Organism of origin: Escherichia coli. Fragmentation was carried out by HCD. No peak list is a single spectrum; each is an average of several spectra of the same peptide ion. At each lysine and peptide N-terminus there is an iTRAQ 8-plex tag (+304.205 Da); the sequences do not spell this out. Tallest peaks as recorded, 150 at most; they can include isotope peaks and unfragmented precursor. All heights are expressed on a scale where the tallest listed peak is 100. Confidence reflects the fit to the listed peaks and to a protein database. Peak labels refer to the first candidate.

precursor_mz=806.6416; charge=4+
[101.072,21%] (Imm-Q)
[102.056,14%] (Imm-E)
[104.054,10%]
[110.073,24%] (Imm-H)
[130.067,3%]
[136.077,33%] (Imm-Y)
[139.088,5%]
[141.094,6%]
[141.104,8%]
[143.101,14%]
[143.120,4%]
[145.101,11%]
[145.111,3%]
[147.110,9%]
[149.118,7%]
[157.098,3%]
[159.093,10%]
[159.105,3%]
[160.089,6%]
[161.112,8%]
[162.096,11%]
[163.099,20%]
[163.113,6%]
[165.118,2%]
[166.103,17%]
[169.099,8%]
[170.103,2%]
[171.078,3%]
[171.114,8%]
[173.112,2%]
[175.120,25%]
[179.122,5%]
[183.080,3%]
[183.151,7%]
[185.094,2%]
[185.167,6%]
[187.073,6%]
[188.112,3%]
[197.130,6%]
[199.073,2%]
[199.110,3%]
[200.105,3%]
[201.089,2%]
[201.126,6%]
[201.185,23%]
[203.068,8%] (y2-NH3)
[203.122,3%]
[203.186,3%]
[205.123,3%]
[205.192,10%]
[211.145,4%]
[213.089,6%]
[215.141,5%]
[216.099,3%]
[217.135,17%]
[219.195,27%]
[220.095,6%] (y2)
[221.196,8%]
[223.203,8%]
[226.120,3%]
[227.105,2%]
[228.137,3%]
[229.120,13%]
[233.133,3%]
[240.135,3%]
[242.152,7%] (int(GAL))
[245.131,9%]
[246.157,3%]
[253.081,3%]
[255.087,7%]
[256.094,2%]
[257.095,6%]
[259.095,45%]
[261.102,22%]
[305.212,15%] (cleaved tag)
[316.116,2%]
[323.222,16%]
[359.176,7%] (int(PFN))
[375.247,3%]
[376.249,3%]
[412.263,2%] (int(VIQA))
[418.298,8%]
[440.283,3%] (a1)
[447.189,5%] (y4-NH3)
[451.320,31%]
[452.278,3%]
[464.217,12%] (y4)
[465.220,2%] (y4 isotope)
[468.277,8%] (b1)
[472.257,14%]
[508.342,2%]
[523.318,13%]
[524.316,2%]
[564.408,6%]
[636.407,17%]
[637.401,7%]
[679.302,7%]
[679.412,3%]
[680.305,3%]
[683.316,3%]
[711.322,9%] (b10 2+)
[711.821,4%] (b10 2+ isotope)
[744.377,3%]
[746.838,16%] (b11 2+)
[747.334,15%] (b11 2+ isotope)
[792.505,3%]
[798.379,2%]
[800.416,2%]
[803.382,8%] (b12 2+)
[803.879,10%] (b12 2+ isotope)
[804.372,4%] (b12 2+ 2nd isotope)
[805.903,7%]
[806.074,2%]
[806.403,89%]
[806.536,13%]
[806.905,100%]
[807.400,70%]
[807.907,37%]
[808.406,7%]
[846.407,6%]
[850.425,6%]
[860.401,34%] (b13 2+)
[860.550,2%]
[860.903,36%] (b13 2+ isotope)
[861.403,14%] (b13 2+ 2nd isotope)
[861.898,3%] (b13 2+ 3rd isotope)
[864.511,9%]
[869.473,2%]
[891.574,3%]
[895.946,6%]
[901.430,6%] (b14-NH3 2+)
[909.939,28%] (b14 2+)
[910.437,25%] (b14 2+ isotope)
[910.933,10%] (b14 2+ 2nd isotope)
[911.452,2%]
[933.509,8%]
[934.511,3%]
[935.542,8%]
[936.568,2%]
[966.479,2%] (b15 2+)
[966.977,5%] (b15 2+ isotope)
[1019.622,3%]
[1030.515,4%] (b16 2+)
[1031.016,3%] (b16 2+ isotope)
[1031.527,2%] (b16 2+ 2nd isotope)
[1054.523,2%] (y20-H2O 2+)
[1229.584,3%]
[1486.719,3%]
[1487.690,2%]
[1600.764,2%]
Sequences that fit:
1) YATDDNNHEGALNVIQAVLDNTSPFNS: 90%
Elemental formula: C131[13C]7H211N38[15N]O50; Monoisotopic mass: 3222.5372 Da; Intensity explained: 28%; From protein: Sugar phosphatase YbiV (ybiV, P75792); Location: 245-271; Stretches of unproven order: A2-G10, A17-S23, P24-F25, N26-S27